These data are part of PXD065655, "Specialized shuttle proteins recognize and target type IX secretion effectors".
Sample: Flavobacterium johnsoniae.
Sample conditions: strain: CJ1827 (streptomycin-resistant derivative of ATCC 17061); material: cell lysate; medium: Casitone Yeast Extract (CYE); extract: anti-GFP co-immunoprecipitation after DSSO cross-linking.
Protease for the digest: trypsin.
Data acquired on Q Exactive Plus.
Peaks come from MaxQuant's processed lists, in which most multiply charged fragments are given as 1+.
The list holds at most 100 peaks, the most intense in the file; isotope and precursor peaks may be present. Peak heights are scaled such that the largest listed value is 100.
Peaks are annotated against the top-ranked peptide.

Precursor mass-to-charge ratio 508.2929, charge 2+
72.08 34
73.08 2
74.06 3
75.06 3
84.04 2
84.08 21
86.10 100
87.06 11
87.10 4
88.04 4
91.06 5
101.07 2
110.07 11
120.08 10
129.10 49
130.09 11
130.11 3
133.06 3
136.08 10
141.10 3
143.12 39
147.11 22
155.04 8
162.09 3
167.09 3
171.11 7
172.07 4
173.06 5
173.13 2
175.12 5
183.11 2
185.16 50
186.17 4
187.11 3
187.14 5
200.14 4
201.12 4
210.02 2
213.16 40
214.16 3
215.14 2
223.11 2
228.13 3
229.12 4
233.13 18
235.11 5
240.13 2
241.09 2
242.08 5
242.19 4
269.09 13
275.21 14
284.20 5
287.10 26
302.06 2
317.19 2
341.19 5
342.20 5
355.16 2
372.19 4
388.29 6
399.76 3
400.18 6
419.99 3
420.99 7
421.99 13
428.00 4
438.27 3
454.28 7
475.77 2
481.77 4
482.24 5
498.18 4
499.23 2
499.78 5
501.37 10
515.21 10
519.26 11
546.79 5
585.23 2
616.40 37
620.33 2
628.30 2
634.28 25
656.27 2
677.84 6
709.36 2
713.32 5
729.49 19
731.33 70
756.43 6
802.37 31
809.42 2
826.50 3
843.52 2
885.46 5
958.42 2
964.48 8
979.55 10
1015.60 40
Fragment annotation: 84.08 immonium K-17 | 86.10 immonium L/I | 87.06 immonium N | 87.10 immonium L/I+i | 88.04 a1 | 129.10 y1-18 | 130.09 y1-17 | 130.11 y1-18+i | 147.11 y1 | 155.04 b2-18 | 173.06 b2 | 269.09 b3-18 | 275.21 y2 | 287.10 b3 | 342.20 int. IDL | 372.19 a4 | 388.29 y3 | 400.18 b4 | 498.18 b5-17 | 499.78 prec-17^2 | 501.37 y4 | 515.21 b5 | 616.40 y5 | 628.30 b6 | 729.49 y6 | 826.50 y7-17 | 843.52 y7
Ranking: {"S[Formyl]GNIDLLKK": "possible, 50%", "[Formyl]-SGNIDLLKK": "unlikely, 35%"}
The fragments leave the site open.
Protein match: Ankyrin (Fjoh_4067, A5FCJ6)
Organism: Flavobacterium johnsoniae
Measured neutral mass: 1014.571 Da